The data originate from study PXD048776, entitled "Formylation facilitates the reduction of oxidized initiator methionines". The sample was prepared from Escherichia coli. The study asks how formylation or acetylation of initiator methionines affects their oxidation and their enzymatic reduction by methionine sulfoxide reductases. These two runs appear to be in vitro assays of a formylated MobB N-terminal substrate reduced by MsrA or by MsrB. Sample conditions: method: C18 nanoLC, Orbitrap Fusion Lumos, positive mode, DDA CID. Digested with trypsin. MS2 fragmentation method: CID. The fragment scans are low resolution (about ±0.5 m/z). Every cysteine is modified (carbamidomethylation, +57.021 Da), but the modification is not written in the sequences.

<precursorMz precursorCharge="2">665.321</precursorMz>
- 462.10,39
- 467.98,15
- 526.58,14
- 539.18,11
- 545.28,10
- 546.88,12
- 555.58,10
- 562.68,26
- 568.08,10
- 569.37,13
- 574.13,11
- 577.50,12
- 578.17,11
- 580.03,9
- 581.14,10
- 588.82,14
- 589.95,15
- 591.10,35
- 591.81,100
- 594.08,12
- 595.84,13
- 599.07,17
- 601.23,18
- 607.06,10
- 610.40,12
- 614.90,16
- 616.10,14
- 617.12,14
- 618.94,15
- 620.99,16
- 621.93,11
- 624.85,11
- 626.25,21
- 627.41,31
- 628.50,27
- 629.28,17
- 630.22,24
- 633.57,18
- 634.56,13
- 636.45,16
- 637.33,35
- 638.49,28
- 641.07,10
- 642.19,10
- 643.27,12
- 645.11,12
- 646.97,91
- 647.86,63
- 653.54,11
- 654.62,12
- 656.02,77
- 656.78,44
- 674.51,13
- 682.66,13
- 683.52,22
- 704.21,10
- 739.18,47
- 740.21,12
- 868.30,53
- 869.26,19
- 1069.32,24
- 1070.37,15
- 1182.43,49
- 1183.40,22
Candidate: not identified
Measured neutral mass: 1328.627 Da